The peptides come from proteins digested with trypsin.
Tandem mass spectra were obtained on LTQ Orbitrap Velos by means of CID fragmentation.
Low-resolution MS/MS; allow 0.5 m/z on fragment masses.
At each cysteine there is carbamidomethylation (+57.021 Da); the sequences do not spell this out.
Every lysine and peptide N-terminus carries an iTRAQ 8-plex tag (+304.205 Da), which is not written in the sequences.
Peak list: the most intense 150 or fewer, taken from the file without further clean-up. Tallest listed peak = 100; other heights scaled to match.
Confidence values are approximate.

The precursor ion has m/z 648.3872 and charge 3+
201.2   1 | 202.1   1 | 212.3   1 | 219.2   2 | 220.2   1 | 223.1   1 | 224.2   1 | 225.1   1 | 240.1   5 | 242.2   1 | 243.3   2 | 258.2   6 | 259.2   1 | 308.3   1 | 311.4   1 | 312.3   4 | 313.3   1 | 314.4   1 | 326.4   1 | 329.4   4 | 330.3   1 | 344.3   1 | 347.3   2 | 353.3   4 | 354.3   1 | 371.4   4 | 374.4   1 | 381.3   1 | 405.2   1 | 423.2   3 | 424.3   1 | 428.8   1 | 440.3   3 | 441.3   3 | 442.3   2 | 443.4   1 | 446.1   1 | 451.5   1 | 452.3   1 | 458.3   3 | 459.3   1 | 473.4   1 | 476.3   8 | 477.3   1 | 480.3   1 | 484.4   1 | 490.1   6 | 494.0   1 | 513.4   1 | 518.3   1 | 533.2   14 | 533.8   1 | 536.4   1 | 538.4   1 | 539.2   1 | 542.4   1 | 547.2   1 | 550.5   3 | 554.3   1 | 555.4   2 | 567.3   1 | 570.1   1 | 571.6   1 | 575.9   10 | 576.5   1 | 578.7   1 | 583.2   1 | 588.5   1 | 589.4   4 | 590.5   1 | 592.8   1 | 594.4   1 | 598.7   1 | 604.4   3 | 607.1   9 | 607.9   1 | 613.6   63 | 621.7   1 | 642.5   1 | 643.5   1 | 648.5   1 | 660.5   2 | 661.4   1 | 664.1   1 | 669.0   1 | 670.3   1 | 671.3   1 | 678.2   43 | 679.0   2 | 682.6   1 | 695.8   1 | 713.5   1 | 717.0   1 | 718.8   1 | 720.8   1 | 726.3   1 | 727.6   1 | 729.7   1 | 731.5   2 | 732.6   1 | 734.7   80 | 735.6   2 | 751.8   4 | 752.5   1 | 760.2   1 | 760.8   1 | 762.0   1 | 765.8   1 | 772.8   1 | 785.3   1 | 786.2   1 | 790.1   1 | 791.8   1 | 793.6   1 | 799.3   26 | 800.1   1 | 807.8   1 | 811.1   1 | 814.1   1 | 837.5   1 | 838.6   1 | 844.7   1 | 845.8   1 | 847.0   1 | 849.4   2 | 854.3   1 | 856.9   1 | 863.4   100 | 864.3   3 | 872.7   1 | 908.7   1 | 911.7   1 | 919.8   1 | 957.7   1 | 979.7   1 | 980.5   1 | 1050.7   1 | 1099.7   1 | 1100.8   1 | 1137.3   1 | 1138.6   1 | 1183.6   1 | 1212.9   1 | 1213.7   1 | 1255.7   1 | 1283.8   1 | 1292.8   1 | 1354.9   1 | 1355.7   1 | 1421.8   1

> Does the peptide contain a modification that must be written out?
No, none.

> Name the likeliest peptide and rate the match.
SVLRPELLAAIEQLS
ID confidence: 99%
Alternative assignments: none

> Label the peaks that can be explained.
219.2 y2, 329.4 y3-18, 458.3 y4-18, 459.3 y4-18 iso1, 476.3 y4, 477.3 y4 iso1, 550.5 b7(2+), 589.4 y5, 590.5 y5 iso1, 604.4 b3, 607.1 b8(2+), 678.2 b10(2+), 734.7 b11(2+), 799.3 b12(2+), 863.4 b13(2+)

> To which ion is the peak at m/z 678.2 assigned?
m/z 678.2 = b10(2+); the first 10 residues (SVLRPELLAA), charge 2+.

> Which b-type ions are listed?
b3, b7, b8, b10, b11, b12 and b13.